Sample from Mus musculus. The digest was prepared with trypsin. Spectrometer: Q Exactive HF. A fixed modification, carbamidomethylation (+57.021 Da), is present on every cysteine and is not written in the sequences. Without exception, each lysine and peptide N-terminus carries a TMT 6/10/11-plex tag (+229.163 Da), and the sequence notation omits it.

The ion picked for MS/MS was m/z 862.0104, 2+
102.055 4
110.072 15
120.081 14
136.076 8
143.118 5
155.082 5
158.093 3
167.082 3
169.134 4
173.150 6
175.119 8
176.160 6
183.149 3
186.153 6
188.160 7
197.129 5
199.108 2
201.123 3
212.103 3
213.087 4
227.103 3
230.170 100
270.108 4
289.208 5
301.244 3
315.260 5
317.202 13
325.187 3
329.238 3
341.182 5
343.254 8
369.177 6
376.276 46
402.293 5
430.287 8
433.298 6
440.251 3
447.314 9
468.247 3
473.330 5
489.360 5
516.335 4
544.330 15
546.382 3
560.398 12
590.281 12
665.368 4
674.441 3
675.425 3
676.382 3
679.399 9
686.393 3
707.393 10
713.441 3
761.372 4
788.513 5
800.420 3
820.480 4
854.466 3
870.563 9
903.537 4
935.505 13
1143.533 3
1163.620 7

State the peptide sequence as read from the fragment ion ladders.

Neutral precursor mass: 1722.006 Da, from m/z 862.0104 at charge 2+.

y series, C-terminal end first, starting from the mass of water plus a proton (19.018):
y1 376.276: +357.258 = K(+229.16)
y2 447.314: +71.038 = A
y3 560.398: +113.084 = L/I
y4 675.425: +115.027 = D
y5 788.513: +113.088 = L/I
y6 903.537: +115.024 = D
Interval from the last y ion to the full peptide (MH+): 819.48 = residues left unassigned

b series | from N-terminus | start H+ (1.007):
b1 317.202: +316.195 = S with the terminal +229.16
b2 430.287: +113.085 = L/I
b3 544.330: +114.043 = N
b4 707.393: +163.063 = Y
b5 820.480: +113.087 = L/I
b6 935.505: +115.025 = D
b8 1163.620: +228.115 = a mass that would fit D + L/I, or E + V
From the last b ion to the whole peptide (MH+, less water): 541.38 = residues left unassigned

The matching peptide is SLNYIDLDLAK; 1721.997 Da is its calculated mass. These steps cannot tell L from I.

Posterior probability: 0.99
Peak labels: 376.276 = y_1 | 447.314 = y_2 | 560.398 = y_3 | 675.425 = y_4 | 788.513 = y_5 | 903.537 = y_6 | 317.202 = b_1 | 430.287 = b_2 | 544.330 = b_3 | 707.393 = b_4 | 820.480 = b_5 | 935.505 = b_6 | 1163.620 = b_8 | 289.208 = a_1 | 402.293 = a_2 | 516.335 = a_3 | 679.399 = a_4 | 136.076 = Imm-Y | 230.170 = intact tag